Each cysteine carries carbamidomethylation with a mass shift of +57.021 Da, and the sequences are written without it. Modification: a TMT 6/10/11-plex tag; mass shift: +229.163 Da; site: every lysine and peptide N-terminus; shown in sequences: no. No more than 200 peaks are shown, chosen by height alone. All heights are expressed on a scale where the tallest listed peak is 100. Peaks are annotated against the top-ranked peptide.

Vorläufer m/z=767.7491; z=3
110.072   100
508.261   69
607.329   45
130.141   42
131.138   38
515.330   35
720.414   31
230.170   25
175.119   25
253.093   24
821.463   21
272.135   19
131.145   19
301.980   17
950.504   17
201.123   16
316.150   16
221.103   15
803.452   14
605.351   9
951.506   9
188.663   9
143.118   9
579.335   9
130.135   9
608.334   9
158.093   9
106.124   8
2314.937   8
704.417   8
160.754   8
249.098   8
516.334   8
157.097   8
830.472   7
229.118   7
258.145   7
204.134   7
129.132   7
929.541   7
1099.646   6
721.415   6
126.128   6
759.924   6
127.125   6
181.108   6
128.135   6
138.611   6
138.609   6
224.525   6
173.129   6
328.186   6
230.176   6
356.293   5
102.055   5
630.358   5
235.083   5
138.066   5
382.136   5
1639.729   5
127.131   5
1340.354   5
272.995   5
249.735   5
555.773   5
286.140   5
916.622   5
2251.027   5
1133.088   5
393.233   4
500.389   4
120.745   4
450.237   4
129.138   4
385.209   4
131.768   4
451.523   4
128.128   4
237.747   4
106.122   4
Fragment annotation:
175.12 y1 +R
515.33 y4 +LIN
630.36 y5 +D
830.47 y7 +TV
929.54 y8 +V
1099.65 y10 +LG
393.23 b1 +Y
508.26 b2 +D
607.33 b3 +V
720.41 b4 +L
821.46 b5 +T
950.50 b6 +E
158.09 y1-NH3
272.14 y2-NH3
803.45 b5-H2O
579.34 a3
157.10 int GV
173.13 int VT-CO
201.12 int VT
229.12 int DL
253.09 int HD
258.15 int GVT
286.14 int DLG
316.15 int TVD
328.19 int DVL
382.14 int EHD
385.21 int DLGV
102.06 E immonium
110.07 H immonium
230.17 tag ion
126.13 reporter
127.13 reporter
127.13 reporter
128.13 reporter
128.14 reporter
129.13 reporter
129.14 reporter
130.14 reporter
130.14 reporter
131.14 reporter
131.15 reporter
516.33 y4 M+1
608.33 b3 M+1
721.42 b4 M+1
951.51 b6 M+1
Shortlist:
  YDVLTEHDLGVTVDLINR (secure, 99%)
Modified residues: only the fixed ones | Formula: C99[13C]4H166N25[15N]O33 | Theoretical neutral mass: 2300.2215 Da | Mass error: +1.7 ppm | Matched intensity: 77% | Bonds covered: 12 of 17 | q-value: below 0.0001 | Organism: Drosophila melanogaster | Measured neutral mass: 2300.225 Da

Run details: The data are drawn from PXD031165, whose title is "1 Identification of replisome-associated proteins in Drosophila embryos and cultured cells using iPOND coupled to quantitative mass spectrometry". The biological material was derived from Drosophila melanogaster. Sample details: material: whole embryos; time: 3-5 h after egg laying (post-MZT); extract: iPOND streptavidin pull-down of EdU-labelled nascent chromatin; multiplexed conditions: EdU pulse and thymidine chase replicates. Enzyme used for proteolysis: trypsin. Note that fragmentation was by HCD.